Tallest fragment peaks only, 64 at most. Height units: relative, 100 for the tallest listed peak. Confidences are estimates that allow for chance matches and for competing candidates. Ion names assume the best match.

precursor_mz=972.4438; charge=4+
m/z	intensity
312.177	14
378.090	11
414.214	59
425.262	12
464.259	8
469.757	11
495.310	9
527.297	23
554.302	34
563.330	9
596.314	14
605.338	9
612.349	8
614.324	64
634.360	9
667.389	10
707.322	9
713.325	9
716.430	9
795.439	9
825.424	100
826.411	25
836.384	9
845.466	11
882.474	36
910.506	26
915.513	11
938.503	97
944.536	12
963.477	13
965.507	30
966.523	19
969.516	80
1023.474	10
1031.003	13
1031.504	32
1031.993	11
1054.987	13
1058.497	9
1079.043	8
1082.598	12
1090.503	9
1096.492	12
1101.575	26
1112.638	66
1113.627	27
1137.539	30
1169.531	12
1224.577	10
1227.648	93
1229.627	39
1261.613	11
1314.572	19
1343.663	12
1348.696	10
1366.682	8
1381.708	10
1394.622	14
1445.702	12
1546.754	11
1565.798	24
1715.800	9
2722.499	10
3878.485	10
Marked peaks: 312.18: y2 +HR, 425.26: y3 +L, 554.30: y4 +E, 667.39: y5 +L, 795.44: y6 +Q, 882.47: y7 +S, 969.52: y8 +S, 1082.60: y9 +I, 1229.63: y10 +M(+15.99), 1343.66: y11 +N, 1054.99: y18++, 1090.50: y19++ +A, 1169.53: y21++ +GT, 414.21: b3 +IHY, 527.30: b4 +I, 614.32: b5 +S, 825.42: b7 +PN, 938.50: b8 +I, 469.76: b8++, 1101.58: b9 +Y, 1261.61: b10 +C(+57.02), 1058.50: y19-CH4SO++, 1137.54: y21-CH4SO++, 1224.58: y23-H2O++, 596.31: b5-H2O, 378.09: int C(+57.02)C(+57.02)G
Peptide matches: {"IHYISPNIYC(+57.02)C(+57.02)GAGTAADTEM(+15.99)TTNM(+15.99)ISSQLELHR": "confident"}
Formula: C162H256N46O57S4
Intensity explained: 54%
Bonds covered: 20 of 33
From protein: proteasome endopeptidase complex (MEDL_21537, A0A8S3RG78)
Neutral mass: 3885.746 Da

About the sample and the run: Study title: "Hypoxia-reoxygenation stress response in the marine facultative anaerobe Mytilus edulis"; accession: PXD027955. Sample: Mytilus edulis. The sample: material: digestive gland mitochondria; extract: phosphoprotein enrichment; treatment: hypoxia-reoxygenation (10 min anoxia, 15 min reoxygenation). The digestion used trypsin. The mass spectrometer was Q Exactive.